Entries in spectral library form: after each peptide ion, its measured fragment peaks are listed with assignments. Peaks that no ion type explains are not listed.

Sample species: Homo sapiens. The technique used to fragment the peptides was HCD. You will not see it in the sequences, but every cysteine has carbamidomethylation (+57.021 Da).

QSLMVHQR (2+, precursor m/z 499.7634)
    110.072/17 "imm. H"
    175.120/15 "y1"
    188.104/3 "a2"
    198.088/13 "b2-H2O"
    199.072/3 "b2-NH3"
    216.098/3 "b2"
    270.157/3 "y4(2+)"
    286.151/4 "y2-NH3"
    303.178/20 "y2"
    311.172/11 "b3-H2O"
    312.156/13 "b3-NH3"
    329.183/8 "b3"
    335.677/12 "y5(2+)"
    392.219/3 "y6(2+)"
    423.211/8 "y3-NH3"
    435.732/9 "y7(2+)"
    440.237/67 "y3"
    442.213/4 "b4-H2O"
    443.200/4 "b4-NH3"
    490.760/100 "precursor-H2O(2+)"
    539.307/53 "y4"
    670.349/48 "y5"
    783.429/38 "y6"
    870.467/15 "y7"
Posterior probability: 0.99

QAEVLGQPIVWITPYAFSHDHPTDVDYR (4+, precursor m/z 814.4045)
    120.081/9 "imm. F"
    136.075/16 "imm. Y"
    159.091/51 "imm. W"
    183.149/34 "int(PI-CO)"
    186.086/8 "int(GQ)"
    211.143/12 "int(PI)"
    226.117/16 "int(QP)"
    272.174/11 "int(WI-CO)"
    286.154/14 "int(VW)"
    300.168/8 "int(WI)"
    310.211/17 "int(PIV)"
    312.117/10 "b3-NH3"
    329.144/12 "b3"
    338.181/100 "y2"
    401.216/8 "int(WIT)"
    411.186/21 "b4-NH3"
    496.287/8 "int(PIVW)"
    524.269/10 "b5-NH3"
    541.294/13 "b5"
    552.277/16 "y4"
    598.322/8 "b6"
    607.272/11 "y15(3+)"
    607.606/14 "y15(3+) M+1"
    708.360/23 "b7-H2O"
    726.374/46 "b7"
    861.868/8 "y14(2+)"
    865.396/26 "y7"
    910.402/88 "y15(2+)"
    951.914/8 "y16-H2O(2+)"
    960.927/65 "y16(2+)"
    1002.459/27 "y8"
    1035.583/22 "b10"
    1110.507/37 "y18(2+)"
    1111.008/59 "y18(2+) M+1"
    1160.042/32 "y19(2+)"
Posterior probability: 0.99